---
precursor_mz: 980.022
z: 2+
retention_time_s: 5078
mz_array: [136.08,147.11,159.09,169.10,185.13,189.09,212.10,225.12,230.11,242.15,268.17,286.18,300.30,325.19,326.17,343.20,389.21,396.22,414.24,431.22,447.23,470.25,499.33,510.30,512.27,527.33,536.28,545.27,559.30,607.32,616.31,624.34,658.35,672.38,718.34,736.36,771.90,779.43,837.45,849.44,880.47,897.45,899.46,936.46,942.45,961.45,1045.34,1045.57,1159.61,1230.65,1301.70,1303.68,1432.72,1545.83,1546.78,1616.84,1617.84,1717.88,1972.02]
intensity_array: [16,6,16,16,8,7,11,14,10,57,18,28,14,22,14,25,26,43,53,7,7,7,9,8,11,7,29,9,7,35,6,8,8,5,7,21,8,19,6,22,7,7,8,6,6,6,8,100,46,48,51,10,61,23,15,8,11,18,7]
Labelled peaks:
147.11,y1+ +K
389.21,y4+ +GNA
536.28,y5+ +F
607.32,y6+ +A
736.36,y7+ +E
849.44,y8+ +L
1045.57,y10+ +PV
1159.61,y11+ +N
1230.65,y12+ +A
1301.70,y13+ +A
1432.72,y14+ +M
1545.83,y15+ +I
1616.84,y16+ +A
1717.88,y17+ +T
242.15,b2+ +IQ
343.20,b3+ +T
414.24,b4+ +A
527.33,b5+ +I
658.35,b6+ +M
718.34,y7-H2O+
225.12,b2-NH3+
325.19,b3-H2O+
326.17,b3-NH3+
396.22,b4-H2O+
510.30,b5-NH3+
897.45,b9-NH3+
185.13,int. AI
212.10,int. NP
230.11,int. QT
268.17,int. TAI-H2O
286.18,int. TAI
1617.84,y16+ M+1
Matches:
* IQTAIMAANPVLEAFGNAK: very high, 99%
Mods: none
Chemical formula: C87H143N23O26S
Intensity explained: 77%
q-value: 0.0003
Protein: Myosin-A (MyoA, Q8IDR3)
Organism: Plasmodium falciparum
Precursor neutral mass: 1958.029 Da
Residues the ladder does not order: I1-Q2, P10-V11, G16-A18

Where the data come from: Sample organism: Plasmodium falciparum 3D7. Sample conditions: strain: 3D7. Peptides were produced with trypsin as the protease. Acquisition details: instrument Q Exactive HF-X, fragmentation HCD.